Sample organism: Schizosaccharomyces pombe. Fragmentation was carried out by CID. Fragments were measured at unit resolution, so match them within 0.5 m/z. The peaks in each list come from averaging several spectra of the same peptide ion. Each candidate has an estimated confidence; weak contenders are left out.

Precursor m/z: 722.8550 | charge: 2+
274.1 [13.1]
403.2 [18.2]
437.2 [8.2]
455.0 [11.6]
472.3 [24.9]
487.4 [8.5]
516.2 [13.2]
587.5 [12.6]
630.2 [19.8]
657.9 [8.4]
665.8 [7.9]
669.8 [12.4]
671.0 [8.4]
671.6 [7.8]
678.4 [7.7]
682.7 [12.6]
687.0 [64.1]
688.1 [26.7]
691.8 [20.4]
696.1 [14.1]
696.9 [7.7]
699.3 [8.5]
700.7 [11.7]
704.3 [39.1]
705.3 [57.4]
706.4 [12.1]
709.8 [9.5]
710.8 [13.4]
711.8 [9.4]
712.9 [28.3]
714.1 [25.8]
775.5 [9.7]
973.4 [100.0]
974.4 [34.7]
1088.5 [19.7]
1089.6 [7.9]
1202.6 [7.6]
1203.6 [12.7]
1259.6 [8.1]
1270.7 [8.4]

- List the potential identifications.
  NAGNDPTSTALEVR
Assignment confidence: 0.99
Other possibilities: none in contention

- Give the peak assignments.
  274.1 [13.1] y2
403.2 [18.2] y3
437.2 [8.2] n/a
455.0 [11.6] b5-NH3
472.3 [24.9] b5
487.4 [8.5] y9++
516.2 [13.2] y4
587.5 [12.6] y5
630.2 [19.8] y12++
657.9 [8.4] n/a
665.8 [7.9] y13++
669.8 [12.4] n/a
671.0 [8.4] n/a
671.6 [7.8] n/a
678.4 [7.7] n/a
682.7 [12.6] n/a
687.0 [64.1] n/a
688.1 [26.7] n/a
691.8 [20.4] n/a
696.1 [14.1] n/a
696.9 [7.7] n/a
699.3 [8.5] n/a
700.7 [11.7] n/a
704.3 [39.1] n/a
705.3 [57.4] n/a
706.4 [12.1] n/a
709.8 [9.5] n/a
710.8 [13.4] n/a
711.8 [9.4] n/a
712.9 [28.3] n/a
714.1 [25.8] n/a
775.5 [9.7] y7
973.4 [100.0] y9
974.4 [34.7] y9 13C
1088.5 [19.7] y10
1089.6 [7.9] y10 13C
1202.6 [7.6] y11
1203.6 [12.7] n/a
1259.6 [8.1] y12
1270.7 [8.4] b13